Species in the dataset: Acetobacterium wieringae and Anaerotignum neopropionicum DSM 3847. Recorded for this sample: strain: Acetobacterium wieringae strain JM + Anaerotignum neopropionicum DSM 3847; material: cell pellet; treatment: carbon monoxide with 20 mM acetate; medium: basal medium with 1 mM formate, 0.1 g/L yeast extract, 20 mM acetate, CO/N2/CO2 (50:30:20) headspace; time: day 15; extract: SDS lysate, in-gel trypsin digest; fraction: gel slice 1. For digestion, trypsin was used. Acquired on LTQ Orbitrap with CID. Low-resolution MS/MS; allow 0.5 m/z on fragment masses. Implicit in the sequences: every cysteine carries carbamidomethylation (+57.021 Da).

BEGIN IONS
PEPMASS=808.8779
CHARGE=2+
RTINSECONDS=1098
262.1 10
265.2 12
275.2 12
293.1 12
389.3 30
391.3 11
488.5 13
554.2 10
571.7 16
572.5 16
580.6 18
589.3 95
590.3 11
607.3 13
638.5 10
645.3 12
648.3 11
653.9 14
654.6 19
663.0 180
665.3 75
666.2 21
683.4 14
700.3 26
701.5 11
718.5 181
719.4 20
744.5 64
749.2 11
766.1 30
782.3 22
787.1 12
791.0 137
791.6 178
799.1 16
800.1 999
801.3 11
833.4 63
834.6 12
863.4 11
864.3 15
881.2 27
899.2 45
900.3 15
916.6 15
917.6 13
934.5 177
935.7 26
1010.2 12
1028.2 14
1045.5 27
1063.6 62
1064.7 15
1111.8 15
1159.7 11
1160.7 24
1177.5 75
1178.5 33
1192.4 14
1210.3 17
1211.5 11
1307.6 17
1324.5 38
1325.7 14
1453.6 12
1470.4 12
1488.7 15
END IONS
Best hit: EYFNETDETVNKK (99%)
Mass error: +2.9 ppm
Intensity explained: 73%
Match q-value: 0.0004
Neutral mass: 1615.741 Da
Residues whose order the peaks leave open: T9-V10, N11-K13
Marked peaks:
389.3	y3
589.3	y5
590.3	y5 isotope
663.0	y11 2+
665.3	b5-H2O
700.3	y6-H2O
701.5	y6-H2O isotope
718.5	y6
719.4	y6 isotope
744.5	y12 2+
766.1	b6-H2O
800.1	p-H2O 2+
833.4	y7
834.6	y7 isotope
881.2	b7-H2O
899.2	b7
900.3	b7 isotope
934.5	y8
1045.5	y9-H2O
1063.6	y9
1064.7	y9 isotope
1160.7	y10-NH3
1177.5	y10
1178.5	y10 isotope
1324.5	b11-H2O